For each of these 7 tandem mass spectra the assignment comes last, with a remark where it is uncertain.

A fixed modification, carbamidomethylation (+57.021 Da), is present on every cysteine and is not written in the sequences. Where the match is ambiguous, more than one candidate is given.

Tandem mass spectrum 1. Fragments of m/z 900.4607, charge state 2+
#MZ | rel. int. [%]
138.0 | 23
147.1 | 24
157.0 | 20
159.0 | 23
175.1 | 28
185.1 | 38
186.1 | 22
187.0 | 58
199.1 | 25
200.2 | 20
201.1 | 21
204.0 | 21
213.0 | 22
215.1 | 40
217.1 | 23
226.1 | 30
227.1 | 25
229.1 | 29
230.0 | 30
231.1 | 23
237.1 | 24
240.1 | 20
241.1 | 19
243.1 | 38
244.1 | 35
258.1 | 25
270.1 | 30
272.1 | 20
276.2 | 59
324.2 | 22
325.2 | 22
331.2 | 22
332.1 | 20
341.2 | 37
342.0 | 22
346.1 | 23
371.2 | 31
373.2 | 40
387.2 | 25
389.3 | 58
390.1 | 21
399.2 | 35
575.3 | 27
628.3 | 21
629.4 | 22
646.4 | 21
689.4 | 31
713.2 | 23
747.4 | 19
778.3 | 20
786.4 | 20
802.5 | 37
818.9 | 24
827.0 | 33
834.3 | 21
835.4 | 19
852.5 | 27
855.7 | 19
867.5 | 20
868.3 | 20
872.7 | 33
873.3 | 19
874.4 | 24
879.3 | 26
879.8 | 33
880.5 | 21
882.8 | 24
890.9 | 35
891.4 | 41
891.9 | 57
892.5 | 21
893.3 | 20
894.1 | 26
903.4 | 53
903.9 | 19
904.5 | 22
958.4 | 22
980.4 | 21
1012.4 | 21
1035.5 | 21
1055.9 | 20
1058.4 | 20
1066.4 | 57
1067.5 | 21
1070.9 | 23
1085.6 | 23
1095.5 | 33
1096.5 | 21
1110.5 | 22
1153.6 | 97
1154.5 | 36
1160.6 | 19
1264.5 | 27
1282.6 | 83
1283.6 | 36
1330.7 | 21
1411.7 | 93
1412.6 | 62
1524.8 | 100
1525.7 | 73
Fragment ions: no ion series assigned
First choice: no reliable match
Precursor neutral mass: 1798.907 Da

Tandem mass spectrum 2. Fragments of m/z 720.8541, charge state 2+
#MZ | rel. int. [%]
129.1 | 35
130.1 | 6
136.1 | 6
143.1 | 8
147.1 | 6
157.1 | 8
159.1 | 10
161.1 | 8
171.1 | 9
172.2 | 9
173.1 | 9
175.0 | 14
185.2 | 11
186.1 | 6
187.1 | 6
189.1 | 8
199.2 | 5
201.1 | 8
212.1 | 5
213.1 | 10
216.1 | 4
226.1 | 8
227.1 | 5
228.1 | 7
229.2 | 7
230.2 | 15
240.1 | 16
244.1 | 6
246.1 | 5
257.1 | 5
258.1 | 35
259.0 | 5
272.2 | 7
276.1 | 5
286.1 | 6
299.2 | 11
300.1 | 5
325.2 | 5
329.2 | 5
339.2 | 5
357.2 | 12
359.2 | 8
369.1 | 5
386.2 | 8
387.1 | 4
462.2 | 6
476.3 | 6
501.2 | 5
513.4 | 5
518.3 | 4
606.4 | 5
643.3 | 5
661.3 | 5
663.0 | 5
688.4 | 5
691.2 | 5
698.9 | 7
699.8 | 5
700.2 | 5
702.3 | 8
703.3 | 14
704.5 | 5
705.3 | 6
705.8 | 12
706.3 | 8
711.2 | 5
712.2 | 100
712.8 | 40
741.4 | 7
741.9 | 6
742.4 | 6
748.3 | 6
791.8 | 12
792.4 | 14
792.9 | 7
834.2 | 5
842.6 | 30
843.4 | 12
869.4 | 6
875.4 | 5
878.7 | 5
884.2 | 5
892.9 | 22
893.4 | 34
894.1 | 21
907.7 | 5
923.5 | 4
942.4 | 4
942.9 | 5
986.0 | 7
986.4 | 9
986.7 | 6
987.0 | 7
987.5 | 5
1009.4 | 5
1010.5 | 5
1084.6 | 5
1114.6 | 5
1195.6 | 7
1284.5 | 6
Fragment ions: 189.1 y(1) | 246.1 y(2) | 518.3 y(6) | 1009.4 y(11) | 1284.5 y(14) | 606.4 b(6) | 705.3 b(7) | 792.4 b(8) | 923.5 b(9) | 1195.6 b(13) | 171.1 y(1)-18 | 172.2 y(1)-17 | 228.1 y(2)-18 | 229.2 y(2)-17 | 299.2 y(3)-18 | 357.2 y(4)-17 | 688.4 b(7)-17 | 129.1 a(1) | 257.1 a(3) | 712.2 prec-18^2+
First choice: RGAFSSVSMSGGAGR[Methyl], probability 90%
Calculated mass: 1439.6939 Da; Bonds covered: 8 of 14; Precursor neutral mass: 1439.694 Da

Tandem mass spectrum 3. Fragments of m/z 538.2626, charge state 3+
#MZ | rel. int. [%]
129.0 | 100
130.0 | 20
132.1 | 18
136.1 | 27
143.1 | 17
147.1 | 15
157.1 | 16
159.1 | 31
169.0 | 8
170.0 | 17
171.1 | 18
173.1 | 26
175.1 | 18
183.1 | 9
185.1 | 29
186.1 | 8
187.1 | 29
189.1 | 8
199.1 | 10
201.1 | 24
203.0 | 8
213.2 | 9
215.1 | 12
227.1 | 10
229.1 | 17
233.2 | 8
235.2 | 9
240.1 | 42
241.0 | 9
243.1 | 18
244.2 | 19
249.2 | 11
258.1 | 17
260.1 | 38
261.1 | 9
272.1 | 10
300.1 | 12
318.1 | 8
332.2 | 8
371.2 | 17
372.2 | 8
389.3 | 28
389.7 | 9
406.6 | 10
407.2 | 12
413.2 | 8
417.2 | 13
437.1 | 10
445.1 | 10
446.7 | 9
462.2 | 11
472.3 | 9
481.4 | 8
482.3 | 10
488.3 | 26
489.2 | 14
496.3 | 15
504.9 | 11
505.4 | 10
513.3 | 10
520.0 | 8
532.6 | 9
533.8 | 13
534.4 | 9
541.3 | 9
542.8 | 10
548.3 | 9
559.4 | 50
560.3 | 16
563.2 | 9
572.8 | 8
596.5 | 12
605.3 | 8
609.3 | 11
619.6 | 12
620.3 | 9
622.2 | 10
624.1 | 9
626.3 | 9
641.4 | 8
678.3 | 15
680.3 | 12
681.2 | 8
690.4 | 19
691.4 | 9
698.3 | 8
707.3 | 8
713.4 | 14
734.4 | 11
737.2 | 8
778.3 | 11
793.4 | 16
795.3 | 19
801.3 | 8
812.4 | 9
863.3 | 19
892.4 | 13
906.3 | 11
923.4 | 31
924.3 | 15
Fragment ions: 132.1 y(1) | 260.1 y(2) | 488.3 y(4) | 559.4 y(5) | 690.4 y(6) | 300.1 b(2) | 437.1 b(3) | 680.3 b(5) | 795.3 b(6) | 923.4 b(7) | 462.2 b(7)^2+ | 563.2 b(9)^2+ | 371.2 y(3)-18 | 541.3 y(5)-18 | 801.3 y(7)-17 | 272.1 a(2) | 389.3 y(3) or b(6)-18^2+ | 159.1 imm W | 560.3 y(5) isotope | 691.4 y(6) isotope | 924.3 b(7) isotope
First choice: WLHNEDQMAVEKL, probability 99%
Calculated mass: 1611.7715 Da; Bonds covered: 9 of 12; Precursor neutral mass: 1611.766 Da; Peptide ends: one end was not made by the enzyme

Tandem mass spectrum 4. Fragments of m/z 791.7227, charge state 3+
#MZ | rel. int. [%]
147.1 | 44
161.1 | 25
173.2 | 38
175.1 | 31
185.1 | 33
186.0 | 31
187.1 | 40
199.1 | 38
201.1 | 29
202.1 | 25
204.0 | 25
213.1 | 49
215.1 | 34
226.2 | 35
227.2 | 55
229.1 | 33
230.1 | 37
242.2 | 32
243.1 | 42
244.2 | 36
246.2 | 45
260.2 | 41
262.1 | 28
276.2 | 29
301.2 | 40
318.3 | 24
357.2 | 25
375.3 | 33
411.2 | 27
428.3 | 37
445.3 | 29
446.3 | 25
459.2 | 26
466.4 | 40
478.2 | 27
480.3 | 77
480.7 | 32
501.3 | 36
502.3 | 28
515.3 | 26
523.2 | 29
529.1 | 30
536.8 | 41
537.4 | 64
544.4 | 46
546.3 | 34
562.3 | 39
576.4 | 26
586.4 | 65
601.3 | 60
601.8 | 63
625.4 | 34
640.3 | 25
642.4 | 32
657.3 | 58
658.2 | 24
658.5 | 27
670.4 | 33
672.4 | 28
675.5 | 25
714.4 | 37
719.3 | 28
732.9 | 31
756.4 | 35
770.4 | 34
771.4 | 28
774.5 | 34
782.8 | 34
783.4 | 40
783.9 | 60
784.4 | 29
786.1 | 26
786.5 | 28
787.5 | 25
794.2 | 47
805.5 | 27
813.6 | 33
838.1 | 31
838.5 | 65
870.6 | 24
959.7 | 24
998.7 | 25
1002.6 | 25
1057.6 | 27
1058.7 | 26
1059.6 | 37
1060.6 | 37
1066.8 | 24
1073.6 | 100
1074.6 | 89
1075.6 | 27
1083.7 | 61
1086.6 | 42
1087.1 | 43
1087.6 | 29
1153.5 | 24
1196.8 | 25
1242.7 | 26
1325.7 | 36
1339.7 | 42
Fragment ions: 147.1 y(1) | 260.2 y(2) | 445.3 y(4) | 576.4 y(5) | 1073.6 y(9) | 774.5 b(6) | 480.3 b(8)^2+ | 536.8 b(9)^2+ | 601.3 b(10)^2+ | 1057.6 b(18)^2+ | 242.2 y(2)-18 | 786.1 prec-18^3+
First choice: HLEHQEGQLEVPE[Methyl]EQMGQLK, probability 55% or HLEHQEGQLEVPEE[Methyl]QMGQLK, probability 30% or something unlisted, probability 15%
Same sequence; the site is what is uncertain.
Precursor neutral mass: 2372.146 Da

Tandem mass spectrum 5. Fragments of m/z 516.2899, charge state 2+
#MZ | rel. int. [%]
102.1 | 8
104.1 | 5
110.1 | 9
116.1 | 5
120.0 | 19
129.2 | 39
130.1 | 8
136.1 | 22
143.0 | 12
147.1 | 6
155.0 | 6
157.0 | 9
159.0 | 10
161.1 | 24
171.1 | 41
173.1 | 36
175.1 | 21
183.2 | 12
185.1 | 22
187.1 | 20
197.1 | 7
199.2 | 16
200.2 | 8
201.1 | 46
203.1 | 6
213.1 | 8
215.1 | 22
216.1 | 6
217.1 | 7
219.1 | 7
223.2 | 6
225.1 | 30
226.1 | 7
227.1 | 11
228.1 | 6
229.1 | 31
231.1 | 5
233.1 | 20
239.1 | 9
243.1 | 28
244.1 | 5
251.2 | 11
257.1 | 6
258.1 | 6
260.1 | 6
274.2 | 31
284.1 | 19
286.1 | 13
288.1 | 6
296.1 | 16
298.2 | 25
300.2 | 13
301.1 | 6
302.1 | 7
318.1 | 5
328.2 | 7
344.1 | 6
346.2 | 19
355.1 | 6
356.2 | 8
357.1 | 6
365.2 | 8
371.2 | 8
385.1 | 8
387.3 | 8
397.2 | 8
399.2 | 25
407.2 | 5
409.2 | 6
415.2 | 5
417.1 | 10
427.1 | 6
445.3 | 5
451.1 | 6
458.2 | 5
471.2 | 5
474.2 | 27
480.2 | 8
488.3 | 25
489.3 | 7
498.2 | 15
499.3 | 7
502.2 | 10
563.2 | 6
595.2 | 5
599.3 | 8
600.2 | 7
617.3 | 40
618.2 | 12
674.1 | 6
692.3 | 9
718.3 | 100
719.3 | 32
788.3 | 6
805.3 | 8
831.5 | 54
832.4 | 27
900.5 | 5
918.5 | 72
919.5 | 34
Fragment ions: 175.1 y(1) | 318.1 y(2) | 488.3 y(4) | 617.3 y(5) | 718.3 y(6) | 831.5 y(7) | 918.5 y(8) | 201.1 b(2) | 415.2 b(4) | 157.0 y(1)-18 | 471.2 y(4)-17 | 599.3 y(5)-18 | 900.5 y(8)-18 | 183.2 b(2)-18 | 296.1 b(3)-18 | 397.2 b(4)-18 | 173.1 a(2) | 387.3 a(4) | 300.2 y(2)-18 or y(5)-18^2+ | 489.3 y(4) isotope | 618.2 y(5) isotope | 719.3 y(6) isotope | 832.4 y(7) isotope | 919.5 y(8) isotope
First choice: ISITEGIE[Methyl]R, probability 80% or ISITE[Methyl]GIER, probability 10%
Same sequence; the site is what is uncertain.
Precursor neutral mass: 1030.565 Da

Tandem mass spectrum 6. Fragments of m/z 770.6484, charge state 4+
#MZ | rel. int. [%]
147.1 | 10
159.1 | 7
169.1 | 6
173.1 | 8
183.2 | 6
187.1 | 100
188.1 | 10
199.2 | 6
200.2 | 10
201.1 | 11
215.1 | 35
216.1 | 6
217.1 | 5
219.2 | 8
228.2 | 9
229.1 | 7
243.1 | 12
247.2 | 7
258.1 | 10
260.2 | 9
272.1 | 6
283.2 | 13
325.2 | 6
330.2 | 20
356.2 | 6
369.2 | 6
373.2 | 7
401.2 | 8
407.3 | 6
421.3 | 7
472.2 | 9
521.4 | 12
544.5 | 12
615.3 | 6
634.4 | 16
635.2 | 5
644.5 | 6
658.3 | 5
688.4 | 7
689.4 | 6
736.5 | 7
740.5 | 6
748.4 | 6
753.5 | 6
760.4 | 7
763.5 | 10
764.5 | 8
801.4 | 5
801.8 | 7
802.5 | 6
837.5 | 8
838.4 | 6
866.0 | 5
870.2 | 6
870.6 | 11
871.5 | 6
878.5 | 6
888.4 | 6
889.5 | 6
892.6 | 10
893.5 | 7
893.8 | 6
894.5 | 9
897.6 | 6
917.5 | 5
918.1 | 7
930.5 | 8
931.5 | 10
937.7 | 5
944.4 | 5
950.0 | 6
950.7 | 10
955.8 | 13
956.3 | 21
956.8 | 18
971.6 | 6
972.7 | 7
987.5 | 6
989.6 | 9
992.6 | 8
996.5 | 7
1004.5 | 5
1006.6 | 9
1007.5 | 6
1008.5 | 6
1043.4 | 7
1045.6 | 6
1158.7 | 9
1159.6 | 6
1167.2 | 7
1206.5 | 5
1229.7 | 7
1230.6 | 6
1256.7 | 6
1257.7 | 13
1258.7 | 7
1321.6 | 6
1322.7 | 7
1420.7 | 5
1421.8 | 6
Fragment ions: no ion series assigned
First choice: unassigned
Precursor neutral mass: 3078.564 Da

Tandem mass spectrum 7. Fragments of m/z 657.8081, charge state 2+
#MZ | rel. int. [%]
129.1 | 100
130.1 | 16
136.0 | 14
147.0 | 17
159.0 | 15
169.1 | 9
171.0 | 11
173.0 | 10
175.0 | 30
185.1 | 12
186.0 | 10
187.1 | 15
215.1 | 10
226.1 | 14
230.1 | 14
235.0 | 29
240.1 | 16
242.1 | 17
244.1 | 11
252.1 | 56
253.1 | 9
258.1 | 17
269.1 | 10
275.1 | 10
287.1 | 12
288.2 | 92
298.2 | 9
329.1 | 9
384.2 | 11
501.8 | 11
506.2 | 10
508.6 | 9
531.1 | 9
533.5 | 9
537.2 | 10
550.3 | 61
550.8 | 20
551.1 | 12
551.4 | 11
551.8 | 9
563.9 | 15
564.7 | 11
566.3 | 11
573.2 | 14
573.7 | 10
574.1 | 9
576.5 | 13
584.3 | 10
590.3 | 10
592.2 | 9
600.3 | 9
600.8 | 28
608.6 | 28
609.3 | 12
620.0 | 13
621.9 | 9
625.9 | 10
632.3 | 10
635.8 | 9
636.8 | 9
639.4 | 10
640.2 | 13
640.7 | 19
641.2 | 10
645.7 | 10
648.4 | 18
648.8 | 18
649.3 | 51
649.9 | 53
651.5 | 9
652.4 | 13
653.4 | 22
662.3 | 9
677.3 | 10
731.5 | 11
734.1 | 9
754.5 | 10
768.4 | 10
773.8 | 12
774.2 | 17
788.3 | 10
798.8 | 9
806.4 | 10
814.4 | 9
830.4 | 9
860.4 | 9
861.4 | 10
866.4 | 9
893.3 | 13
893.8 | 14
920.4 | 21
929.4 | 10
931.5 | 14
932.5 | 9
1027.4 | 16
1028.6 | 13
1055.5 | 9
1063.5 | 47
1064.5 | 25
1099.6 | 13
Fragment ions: 175.0 y(1) | 288.2 y(2) | 662.3 y(5) | 920.4 y(7) | 1063.5 y(8) | 252.1 b(2) | 1027.4 b(8) | 235.0 b(2)-17 | 506.2 b(4)-18 | 648.8 prec-18^2+ | 1028.6 b(8) isotope | 1064.5 y(8) isotope
First choice: NHE[Methyl]EEMKDLR, probability 85% or something unlisted, probability 15%
Calculated mass: 1313.6034 Da; Bonds covered: 5 of 9; Precursor neutral mass: 1313.602 Da

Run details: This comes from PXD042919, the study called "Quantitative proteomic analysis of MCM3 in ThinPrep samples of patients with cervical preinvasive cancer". The specimen is from Homo sapiens. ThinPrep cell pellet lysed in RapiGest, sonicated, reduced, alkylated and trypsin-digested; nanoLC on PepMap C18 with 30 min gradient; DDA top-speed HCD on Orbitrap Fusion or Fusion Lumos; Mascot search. Proteins were cut into peptides with trypsin. MS2 resolution: low (0.5 m/z tolerance).